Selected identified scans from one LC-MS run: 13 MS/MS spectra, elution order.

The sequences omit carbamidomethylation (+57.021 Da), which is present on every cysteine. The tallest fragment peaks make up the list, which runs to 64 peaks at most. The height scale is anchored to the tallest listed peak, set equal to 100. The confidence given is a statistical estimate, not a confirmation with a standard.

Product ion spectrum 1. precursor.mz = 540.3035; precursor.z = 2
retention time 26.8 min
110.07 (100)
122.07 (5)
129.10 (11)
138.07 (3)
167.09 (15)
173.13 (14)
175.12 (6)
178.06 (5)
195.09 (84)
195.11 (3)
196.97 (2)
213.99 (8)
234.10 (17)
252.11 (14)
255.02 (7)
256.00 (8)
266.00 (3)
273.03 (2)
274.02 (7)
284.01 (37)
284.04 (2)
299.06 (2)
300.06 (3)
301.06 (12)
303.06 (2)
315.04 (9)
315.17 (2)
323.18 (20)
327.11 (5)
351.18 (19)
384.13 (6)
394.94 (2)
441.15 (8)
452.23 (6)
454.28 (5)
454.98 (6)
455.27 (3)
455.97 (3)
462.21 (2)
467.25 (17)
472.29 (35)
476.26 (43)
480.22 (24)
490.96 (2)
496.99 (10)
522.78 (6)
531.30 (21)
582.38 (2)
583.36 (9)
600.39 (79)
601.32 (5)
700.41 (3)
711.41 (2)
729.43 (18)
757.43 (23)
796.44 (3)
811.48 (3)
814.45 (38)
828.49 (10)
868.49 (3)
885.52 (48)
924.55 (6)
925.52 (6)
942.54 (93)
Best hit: HGGVEPSLRK
Conf.: very high, 99%
Modifications: none
Calculated mass: 1078.5883 Da
Precursor error: +3.8 ppm
Cleavages seen: 6 of 9
Taxon: Homo sapiens
What each peak is: {"110.07": "H immonium", "129.10": "y1-H2O", "167.09": "a2", "195.09": "b2", "234.10": "b3-H2O", "252.11": "b3", "323.18": "a4", "351.18": "b4", "452.23": "a5", "454.28": "PSLR internal", "462.21": "b5-H2O", "467.25": "b9++", "480.22": "b5", "531.30": "precursor-H2O++", "582.38": "y5-H2O", "583.36": "y5-NH3", "600.39": "y5", "711.41": "y6-H2O", "729.43": "y6", "828.49": "y7", "868.49": "y8-NH3", "885.52": "y8", "925.52": "y9-NH3", "942.54": "y9"}

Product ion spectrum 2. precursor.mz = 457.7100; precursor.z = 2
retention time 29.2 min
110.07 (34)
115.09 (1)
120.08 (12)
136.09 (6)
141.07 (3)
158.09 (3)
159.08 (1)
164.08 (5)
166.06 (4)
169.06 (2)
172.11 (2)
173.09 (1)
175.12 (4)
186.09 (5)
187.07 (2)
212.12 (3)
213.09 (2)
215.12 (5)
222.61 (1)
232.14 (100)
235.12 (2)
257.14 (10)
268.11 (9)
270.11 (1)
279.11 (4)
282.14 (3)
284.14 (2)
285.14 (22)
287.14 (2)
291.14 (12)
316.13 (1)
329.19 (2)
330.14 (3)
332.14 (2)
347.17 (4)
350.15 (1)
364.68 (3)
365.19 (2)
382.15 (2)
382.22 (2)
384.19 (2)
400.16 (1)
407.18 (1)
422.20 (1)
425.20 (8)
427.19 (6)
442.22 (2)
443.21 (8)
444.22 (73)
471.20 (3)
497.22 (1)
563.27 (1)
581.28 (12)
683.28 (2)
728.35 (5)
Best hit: AN[+0.9840]FHPDGR
Conf.: very high, 99%
Modifications: deamidation on N2
Calculated mass: 913.4042 Da
Precursor error: +1.3 ppm
Cleavages seen: 7 of 7
Taxon: Homo sapiens
What each peak is: {"110.07": "H immonium", "120.08": "F immonium", "158.09": "y1-NH3", "159.08": "a2", "169.06": "b2-H2O", "175.12": "y1", "187.07": "b2", "213.09": "PD internal", "215.12": "y2-NH3", "222.61": "y4++", "232.14": "y2", "235.12": "HP internal", "257.14": "FH-CO internal", "270.11": "PDG internal", "282.14": "y5-H2O++", "285.14": "FH internal", "291.14": "y5++", "316.13": "b3-H2O", "330.14": "y3-NH3", "347.17": "y3", "350.15": "HPD internal", "364.68": "y6++", "400.16": "N[+0.9840]FH internal", "422.20": "y7++", "427.19": "y4-NH3", "443.21": "a4", "444.22": "y4", "471.20": "b4", "497.22": "N[+0.9840]FHP internal", "563.27": "y5-H2O", "581.28": "y5", "683.28": "b6", "728.35": "y6"}

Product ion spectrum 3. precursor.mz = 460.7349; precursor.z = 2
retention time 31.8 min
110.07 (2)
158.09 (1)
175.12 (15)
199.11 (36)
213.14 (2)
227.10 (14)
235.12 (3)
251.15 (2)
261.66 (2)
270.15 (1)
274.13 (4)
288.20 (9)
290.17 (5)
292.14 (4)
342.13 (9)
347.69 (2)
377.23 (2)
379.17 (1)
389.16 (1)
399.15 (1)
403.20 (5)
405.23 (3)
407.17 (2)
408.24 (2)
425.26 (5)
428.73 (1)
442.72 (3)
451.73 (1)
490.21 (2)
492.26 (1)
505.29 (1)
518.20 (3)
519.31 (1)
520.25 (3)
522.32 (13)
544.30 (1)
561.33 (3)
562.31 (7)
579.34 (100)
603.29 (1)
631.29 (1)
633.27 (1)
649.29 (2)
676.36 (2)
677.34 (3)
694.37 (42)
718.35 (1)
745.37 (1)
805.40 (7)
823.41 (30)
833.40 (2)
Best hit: PEDGPHLR
Conf.: very high, 99%
Modifications: none
Calculated mass: 919.4512 Da
Precursor error: +4.4 ppm
Cleavages seen: 7 of 7
Taxon: Homo sapiens
What each peak is: {"110.07": "H immonium", "158.09": "y1-NH3", "175.12": "y1", "199.11": "a2", "227.10": "b2", "235.12": "PH internal", "251.15": "HL internal", "261.66": "y4++", "288.20": "y2", "290.17": "y5++", "292.14": "GPH internal", "342.13": "b3", "347.69": "y6++", "399.15": "b4", "403.20": "y7-H2O++", "405.23": "GPHL internal", "407.17": "DGPH internal", "408.24": "y3-NH3", "425.26": "y3", "451.73": "precursor-H2O++", "505.29": "y4-NH3", "522.32": "y4", "562.31": "y5-NH3", "579.34": "y5", "633.27": "b6", "676.36": "y6-H2O", "677.34": "y6-NH3", "694.37": "y6", "805.40": "y7-H2O", "823.41": "y7"}

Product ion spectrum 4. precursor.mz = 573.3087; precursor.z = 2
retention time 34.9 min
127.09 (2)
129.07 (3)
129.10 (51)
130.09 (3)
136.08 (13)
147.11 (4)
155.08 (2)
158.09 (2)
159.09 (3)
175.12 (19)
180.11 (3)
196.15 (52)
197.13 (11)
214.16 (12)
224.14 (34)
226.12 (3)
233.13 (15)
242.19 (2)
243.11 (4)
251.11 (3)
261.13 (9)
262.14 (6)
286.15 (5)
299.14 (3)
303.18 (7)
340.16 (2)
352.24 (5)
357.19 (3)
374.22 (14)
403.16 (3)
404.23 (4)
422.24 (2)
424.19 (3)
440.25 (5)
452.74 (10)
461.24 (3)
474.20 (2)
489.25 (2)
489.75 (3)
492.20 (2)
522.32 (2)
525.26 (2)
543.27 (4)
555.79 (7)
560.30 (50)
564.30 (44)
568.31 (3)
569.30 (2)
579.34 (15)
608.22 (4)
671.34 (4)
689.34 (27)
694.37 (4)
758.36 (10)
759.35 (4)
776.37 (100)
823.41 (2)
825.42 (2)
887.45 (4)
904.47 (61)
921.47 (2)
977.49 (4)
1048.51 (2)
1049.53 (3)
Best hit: QLKSEWAQR
Conf.: very high, 99%
Modifications: none
Calculated mass: 1144.5989 Da
Precursor error: +3.4 ppm
Cleavages seen: 7 of 8
Taxon: Homo sapiens
What each peak is: {"158.09": "y1-NH3", "159.09": "W immonium", "175.12": "y1", "214.16": "a2", "224.14": "b2-H2O", "242.19": "LK internal", "286.15": "y2-NH3", "303.18": "y2", "352.24": "b3-H2O", "357.19": "y3-NH3", "374.22": "y3", "403.16": "SEW internal", "440.25": "b4-NH3", "452.74": "y7++", "543.27": "y4-NH3", "560.30": "y4", "564.30": "precursor-H2O++", "568.31": "b5-H2O", "569.30": "b5-NH3", "671.34": "y5-H2O", "689.34": "y5", "758.36": "y6-H2O", "776.37": "y6", "825.42": "b7-H2O", "887.45": "y7-NH3", "904.47": "y7"}

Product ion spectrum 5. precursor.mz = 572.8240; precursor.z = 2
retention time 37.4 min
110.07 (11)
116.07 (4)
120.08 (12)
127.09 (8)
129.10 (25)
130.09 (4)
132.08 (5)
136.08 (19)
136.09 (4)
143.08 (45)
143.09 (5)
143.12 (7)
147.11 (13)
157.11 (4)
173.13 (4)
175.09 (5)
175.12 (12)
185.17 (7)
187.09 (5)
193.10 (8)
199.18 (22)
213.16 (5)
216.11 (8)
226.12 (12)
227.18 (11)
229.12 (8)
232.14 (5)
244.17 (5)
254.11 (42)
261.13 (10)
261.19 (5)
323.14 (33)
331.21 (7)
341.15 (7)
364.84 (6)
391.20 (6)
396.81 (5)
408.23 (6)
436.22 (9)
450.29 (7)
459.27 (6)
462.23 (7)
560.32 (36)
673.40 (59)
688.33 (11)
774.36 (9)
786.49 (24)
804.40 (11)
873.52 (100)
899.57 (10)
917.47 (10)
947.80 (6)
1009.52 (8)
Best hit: [+42.0106]-TQSILTQVGR
Conf.: very high, 99%
Modifications: acetylation on the N-terminus
Calculated mass: 1143.6248 Da
Precursor error: +7.6 ppm
Cleavages seen: 8 of 9
Taxon: Homo sapiens
What each peak is: {"116.07": "a1", "157.11": "y1-H2O", "175.12": "y1", "199.18": "IL-CO internal", "227.18": "IL internal", "232.14": "y2", "254.11": "b2-H2O", "331.21": "y3", "341.15": "b3-H2O", "459.27": "y4", "560.32": "y5", "673.40": "y6", "786.49": "y7", "873.52": "y8"}

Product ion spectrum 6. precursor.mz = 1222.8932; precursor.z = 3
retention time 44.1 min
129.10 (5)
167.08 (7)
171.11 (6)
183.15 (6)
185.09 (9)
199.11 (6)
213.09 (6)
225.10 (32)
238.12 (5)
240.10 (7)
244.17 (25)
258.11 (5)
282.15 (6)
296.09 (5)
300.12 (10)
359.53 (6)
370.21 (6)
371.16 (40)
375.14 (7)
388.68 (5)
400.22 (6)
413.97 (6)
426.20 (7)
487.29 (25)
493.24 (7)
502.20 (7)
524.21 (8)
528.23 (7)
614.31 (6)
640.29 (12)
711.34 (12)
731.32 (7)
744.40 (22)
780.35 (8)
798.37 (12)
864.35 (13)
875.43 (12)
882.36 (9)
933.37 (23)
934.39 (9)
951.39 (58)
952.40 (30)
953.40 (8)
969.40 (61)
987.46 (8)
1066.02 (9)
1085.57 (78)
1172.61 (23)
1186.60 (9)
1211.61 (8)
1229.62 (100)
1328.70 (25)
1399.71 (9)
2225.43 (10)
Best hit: SHPDSPSSSSPPSTQEASPTGDMAVGSPLMQEVGSPK
Conf.: high, 90%
Modifications: none
Calculated mass: 3665.6461 Da
Precursor error: +3.2 ppm
Cleavages seen: 13 of 36
Taxon: Homo sapiens
What each peak is: {"129.10": "y1-H2O", "167.08": "SP-H2O internal", "171.11": "AV internal", "185.09": "SP internal", "199.11": "PT internal", "213.09": "PD internal", "225.10": "b2", "240.10": "QE-H2O internal", "244.17": "y2", "258.11": "QE internal", "282.15": "SPP internal", "300.12": "PDS internal", "370.21": "y4-H2O", "371.16": "PTGD internal", "487.29": "y5", "502.20": "PTGDM internal", "524.21": "b5", "640.29": "PPSTQE internal", "731.32": "b15-H2O++", "744.40": "y7", "864.35": "b9-H2O", "875.43": "y8", "882.36": "b9", "951.39": "b10-H2O", "969.40": "b10", "1085.57": "y10", "1172.61": "y11", "1211.61": "y12-H2O", "1229.62": "y12", "1328.70": "y13", "1399.71": "y14"}

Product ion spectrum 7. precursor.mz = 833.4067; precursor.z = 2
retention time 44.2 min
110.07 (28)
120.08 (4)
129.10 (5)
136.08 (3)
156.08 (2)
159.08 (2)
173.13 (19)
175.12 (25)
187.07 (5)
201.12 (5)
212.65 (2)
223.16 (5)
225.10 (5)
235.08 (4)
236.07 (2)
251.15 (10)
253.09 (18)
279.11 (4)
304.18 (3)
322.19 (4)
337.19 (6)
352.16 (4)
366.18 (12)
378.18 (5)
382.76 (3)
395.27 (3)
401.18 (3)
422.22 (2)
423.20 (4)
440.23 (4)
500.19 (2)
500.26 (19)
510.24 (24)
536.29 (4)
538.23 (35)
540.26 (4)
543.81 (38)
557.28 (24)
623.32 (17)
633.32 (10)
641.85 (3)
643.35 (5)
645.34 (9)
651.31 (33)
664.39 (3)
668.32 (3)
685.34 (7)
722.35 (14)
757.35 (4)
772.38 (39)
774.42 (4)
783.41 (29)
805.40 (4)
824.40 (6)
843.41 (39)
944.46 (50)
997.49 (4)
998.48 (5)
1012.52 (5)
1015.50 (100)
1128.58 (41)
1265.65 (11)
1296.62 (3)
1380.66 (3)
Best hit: DAVDHLATASQGPGGGGR
Conf.: very high, 99%
Modifications: none
Calculated mass: 1664.7867 Da
Precursor error: +7.3 ppm
Cleavages seen: 12 of 17
Taxon: Homo sapiens
What each peak is: {"110.07": "H immonium", "159.08": "a2", "175.12": "y1", "187.07": "b2", "223.16": "HL-CO internal", "225.10": "DH-CO internal", "251.15": "HL internal", "253.09": "DH internal", "322.19": "HLA internal", "352.16": "VDH internal", "366.18": "DHL internal", "378.18": "y9-NH3++", "423.20": "AVDH internal", "500.26": "y6", "510.24": "a5", "538.23": "b5", "540.26": "y7-NH3", "557.28": "y7", "623.32": "a6", "633.32": "y14++", "651.31": "b6", "685.34": "y8", "722.35": "b7", "772.38": "y9", "805.40": "b8-H2O", "824.40": "precursor-H2O++", "843.41": "y10", "944.46": "y11", "997.49": "y12-H2O", "998.48": "y12-NH3", "1015.50": "y12", "1128.58": "y13", "1265.65": "y14", "1380.66": "y15"}

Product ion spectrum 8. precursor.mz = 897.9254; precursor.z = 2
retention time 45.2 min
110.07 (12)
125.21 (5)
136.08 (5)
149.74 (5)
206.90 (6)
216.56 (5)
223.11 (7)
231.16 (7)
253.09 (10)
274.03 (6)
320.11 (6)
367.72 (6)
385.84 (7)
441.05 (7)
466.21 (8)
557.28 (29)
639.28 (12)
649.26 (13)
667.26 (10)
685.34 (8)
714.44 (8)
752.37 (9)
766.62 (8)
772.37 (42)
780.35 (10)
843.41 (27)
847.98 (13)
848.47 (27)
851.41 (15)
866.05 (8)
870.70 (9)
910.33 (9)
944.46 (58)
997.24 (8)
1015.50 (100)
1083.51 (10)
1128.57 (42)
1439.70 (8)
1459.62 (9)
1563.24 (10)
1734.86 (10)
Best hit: EDAVDHLATASQGPGGGGR
Conf.: high, 90%
Modifications: none
Calculated mass: 1793.8293 Da
Precursor error: +3.9 ppm
Cleavages seen: 7 of 18
Taxon: Homo sapiens
What each peak is: {"110.07": "H immonium", "253.09": "DH internal", "557.28": "y7", "639.28": "a6", "649.26": "b6-H2O", "667.26": "b6", "685.34": "y8", "772.37": "y9", "780.35": "b7", "843.41": "y10", "944.46": "y11", "1015.50": "y12", "1128.57": "y13"}

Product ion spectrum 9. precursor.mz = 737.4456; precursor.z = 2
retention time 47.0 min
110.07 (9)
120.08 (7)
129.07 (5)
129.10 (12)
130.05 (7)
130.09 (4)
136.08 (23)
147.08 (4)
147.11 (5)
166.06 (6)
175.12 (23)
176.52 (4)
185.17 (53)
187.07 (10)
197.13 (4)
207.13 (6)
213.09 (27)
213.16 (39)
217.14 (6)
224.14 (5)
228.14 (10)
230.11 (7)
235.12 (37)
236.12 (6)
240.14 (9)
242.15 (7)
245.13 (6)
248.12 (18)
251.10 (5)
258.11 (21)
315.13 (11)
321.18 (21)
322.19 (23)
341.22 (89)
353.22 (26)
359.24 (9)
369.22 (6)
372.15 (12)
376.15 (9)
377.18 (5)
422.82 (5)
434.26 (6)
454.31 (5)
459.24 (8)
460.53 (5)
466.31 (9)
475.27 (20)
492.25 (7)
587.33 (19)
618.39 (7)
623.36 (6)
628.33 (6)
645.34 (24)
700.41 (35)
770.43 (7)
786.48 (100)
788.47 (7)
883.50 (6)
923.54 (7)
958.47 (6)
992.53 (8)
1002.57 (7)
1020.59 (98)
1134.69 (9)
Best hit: LVQLPHPAALISSK
Conf.: very high, 99%
Modifications: none
Calculated mass: 1472.8715 Da
Precursor error: +3.5 ppm
Cleavages seen: 9 of 13
Taxon: Homo sapiens
What each peak is: {"110.07": "H immonium", "129.10": "y1-H2O", "130.09": "y1-NH3", "147.11": "y1", "185.17": "a2", "207.13": "PH-CO internal", "213.16": "b2", "228.14": "VQ internal", "235.12": "PH internal", "240.14": "PAA internal", "242.15": "QL internal", "321.18": "y3", "341.22": "b3", "353.22": "PAAL internal", "434.26": "y4", "454.31": "b4", "466.31": "PAALI internal", "587.33": "PHPAAL internal", "618.39": "y6", "786.48": "y8", "923.54": "y9", "1002.57": "y10-H2O", "1020.59": "y10"}

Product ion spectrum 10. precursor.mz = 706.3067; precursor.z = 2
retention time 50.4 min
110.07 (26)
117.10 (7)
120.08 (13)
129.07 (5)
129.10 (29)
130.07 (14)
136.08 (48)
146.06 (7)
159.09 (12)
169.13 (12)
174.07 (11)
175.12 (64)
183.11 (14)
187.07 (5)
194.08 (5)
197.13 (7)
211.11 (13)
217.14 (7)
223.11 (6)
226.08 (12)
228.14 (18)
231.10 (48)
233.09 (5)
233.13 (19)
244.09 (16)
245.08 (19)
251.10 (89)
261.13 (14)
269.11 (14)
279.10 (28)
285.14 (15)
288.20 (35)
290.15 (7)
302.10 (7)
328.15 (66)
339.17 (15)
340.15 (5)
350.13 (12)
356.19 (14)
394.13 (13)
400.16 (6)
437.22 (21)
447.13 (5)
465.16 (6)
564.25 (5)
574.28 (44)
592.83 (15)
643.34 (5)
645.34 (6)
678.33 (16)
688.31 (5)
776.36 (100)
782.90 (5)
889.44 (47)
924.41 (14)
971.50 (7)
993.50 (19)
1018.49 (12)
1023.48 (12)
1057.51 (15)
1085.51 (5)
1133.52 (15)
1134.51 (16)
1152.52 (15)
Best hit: DYN[+0.9840]ELAMHFDR
Conf.: very high, 99%
Modifications: deamidation on N3
Calculated mass: 1410.5874 Da
Precursor error: +8.1 ppm
Cleavages seen: 8 of 10
Taxon: Homo sapiens
What each peak is: {"110.07": "H immonium", "120.08": "F immonium", "136.08": "Y immonium", "175.12": "y1", "245.08": "N[+0.9840]E internal", "251.10": "a2", "269.11": "MH internal", "279.10": "b2", "285.14": "HF internal", "290.15": "y2", "340.15": "AMH internal", "394.13": "b3", "400.16": "HFD internal", "437.22": "y3", "574.28": "y4", "776.36": "y6", "889.44": "y7", "1018.49": "y8", "1133.52": "y9"}

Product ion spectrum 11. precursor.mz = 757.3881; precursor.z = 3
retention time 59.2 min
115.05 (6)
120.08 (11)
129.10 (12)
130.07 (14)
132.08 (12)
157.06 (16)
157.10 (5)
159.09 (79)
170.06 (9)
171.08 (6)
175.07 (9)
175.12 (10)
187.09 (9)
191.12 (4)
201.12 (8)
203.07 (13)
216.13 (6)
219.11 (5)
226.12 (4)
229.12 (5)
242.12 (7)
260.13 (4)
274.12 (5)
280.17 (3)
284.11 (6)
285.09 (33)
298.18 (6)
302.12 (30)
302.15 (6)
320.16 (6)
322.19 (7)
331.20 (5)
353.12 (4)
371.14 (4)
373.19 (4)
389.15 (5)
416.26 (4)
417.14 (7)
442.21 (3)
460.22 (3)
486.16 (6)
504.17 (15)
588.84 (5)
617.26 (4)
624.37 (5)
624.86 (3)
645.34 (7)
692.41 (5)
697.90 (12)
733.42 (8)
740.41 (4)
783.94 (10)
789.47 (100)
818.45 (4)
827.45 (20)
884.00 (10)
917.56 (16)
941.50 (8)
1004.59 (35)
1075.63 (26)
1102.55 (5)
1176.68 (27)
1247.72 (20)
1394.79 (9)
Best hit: SDWDLSTAFATASKPYLQLR
Conf.: very high, 99%
Modifications: none
Calculated mass: 2269.1379 Da
Precursor error: +2.0 ppm
Cleavages seen: 16 of 19
Taxon: Homo sapiens
What each peak is: {"120.08": "F immonium", "159.09": "W immonium", "175.07": "a2", "175.12": "y1", "191.12": "AF-CO internal", "201.12": "LS internal", "203.07": "b2", "216.13": "SK internal", "219.11": "AF internal", "229.12": "DL internal", "242.12": "STA-H2O internal", "260.13": "STA internal", "274.12": "DW-CO internal", "302.12": "DW internal", "302.15": "TAF-H2O internal", "320.16": "TAF internal", "371.14": "b3-H2O", "389.15": "b3", "416.26": "y3", "417.14": "DWD internal", "486.16": "b4-H2O", "504.17": "b4", "588.84": "y10++", "617.26": "b5", "624.37": "y11++", "692.41": "y5", "697.90": "y12++", "733.42": "y13++", "783.94": "y14++", "789.47": "y6", "818.45": "y15-H2O++", "827.45": "y15++", "884.00": "y16++", "917.56": "y7", "941.50": "y17++", "1004.59": "y8", "1075.63": "y9", "1176.68": "y10", "1247.72": "y11", "1394.79": "y12"}

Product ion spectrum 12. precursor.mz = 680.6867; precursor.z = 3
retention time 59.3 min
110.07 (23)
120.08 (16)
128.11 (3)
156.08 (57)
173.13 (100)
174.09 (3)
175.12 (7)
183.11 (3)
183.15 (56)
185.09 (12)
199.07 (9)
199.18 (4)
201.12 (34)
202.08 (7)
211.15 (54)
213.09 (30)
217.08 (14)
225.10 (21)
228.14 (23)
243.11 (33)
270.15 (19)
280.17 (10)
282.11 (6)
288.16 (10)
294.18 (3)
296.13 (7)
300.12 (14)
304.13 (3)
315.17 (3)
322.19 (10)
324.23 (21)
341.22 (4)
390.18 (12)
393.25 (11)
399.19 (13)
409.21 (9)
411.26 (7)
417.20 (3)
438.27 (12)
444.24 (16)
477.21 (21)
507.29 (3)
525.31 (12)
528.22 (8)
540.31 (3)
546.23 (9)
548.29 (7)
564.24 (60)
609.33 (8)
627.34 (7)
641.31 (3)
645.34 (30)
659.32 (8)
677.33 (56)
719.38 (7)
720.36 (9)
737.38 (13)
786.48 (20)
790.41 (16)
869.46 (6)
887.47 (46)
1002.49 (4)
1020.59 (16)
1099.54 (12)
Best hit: SLSEPLLNSPDPLLSSFSH
Conf.: very high, 99%
Modifications: none
Calculated mass: 2039.0211 Da
Precursor error: +8.4 ppm
Cleavages seen: 13 of 18
Taxon: Homo sapiens
What each peak is: {"110.07": "H immonium", "120.08": "F immonium", "156.08": "y1", "173.13": "a2", "174.09": "NS-CO internal", "183.11": "b2-H2O", "183.15": "PL-CO internal", "185.09": "SP internal", "199.07": "SE-H2O internal", "201.12": "b2", "202.08": "NS internal", "211.15": "PL internal", "213.09": "PD internal", "217.08": "SE internal", "225.10": "y2-H2O", "228.14": "LN internal", "243.11": "y2", "270.15": "b3-H2O", "282.11": "SPD-H2O internal", "288.16": "b3", "300.12": "SPD internal", "315.17": "LNS internal", "324.23": "PLL internal", "341.22": "LLN internal", "390.18": "y3", "399.19": "b4-H2O", "411.26": "PLLS internal", "417.20": "b4", "438.27": "PLLN internal", "444.24": "y8++", "477.21": "y4", "525.31": "PLLNS internal", "546.23": "y5-H2O", "564.24": "y5", "609.33": "b6-H2O", "627.34": "b6", "659.32": "y6-H2O", "677.33": "y6", "869.46": "y8-H2O", "887.47": "y8", "1002.49": "y9", "1099.54": "y10"}

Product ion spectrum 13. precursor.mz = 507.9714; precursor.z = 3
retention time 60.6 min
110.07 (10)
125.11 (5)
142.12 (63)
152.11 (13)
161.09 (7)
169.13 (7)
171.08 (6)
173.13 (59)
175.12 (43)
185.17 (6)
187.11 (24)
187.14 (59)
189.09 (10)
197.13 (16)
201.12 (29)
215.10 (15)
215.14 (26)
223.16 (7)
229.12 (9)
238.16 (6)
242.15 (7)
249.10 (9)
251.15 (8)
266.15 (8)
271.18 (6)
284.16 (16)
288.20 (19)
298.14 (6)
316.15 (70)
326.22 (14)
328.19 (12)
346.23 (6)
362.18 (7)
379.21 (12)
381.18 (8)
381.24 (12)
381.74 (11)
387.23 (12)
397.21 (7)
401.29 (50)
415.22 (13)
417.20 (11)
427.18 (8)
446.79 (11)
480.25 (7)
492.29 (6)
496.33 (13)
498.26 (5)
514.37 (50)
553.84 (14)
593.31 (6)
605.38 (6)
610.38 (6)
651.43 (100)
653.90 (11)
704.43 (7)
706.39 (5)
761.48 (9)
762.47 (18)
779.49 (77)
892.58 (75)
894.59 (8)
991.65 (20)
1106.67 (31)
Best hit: ITSLDVLQHILIR isolated at M+1
Conf.: high, 90%
Modifications: none
Calculated mass: 1519.9086 Da
Cleavages seen: 12 of 12
Taxon: Homo sapiens
What each peak is: {"110.07": "H immonium", "161.09": "TS-CO internal", "171.08": "TS-H2O internal", "173.13": "SL-CO internal", "175.12": "y1", "187.11": "DV-CO internal", "187.14": "a2", "189.09": "TS internal", "197.13": "b2-H2O", "201.12": "SL internal", "215.10": "DV internal", "215.14": "b2", "223.16": "HI-CO internal", "229.12": "LD internal", "242.15": "LQ internal", "251.15": "HI internal", "271.18": "y2-NH3", "284.16": "b3-H2O", "288.20": "y2", "298.14": "SLD-H2O internal", "316.15": "SLD internal", "326.22": "y5++", "328.19": "LDV internal", "379.21": "LQH internal", "381.74": "y6-NH3++", "401.29": "y3", "415.22": "SLDV internal", "417.20": "TSLD internal", "446.79": "y7++", "492.29": "LQHI internal", "496.33": "y8++", "514.37": "y4", "553.84": "y9++", "610.38": "y10++", "651.43": "y5", "653.90": "y11++", "704.43": "y12++", "762.47": "y6-NH3", "779.49": "y6", "892.58": "y7", "991.65": "y8", "1106.67": "y9"}

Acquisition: The sample originates from Homo sapiens. Peptide fragmentation: HCD.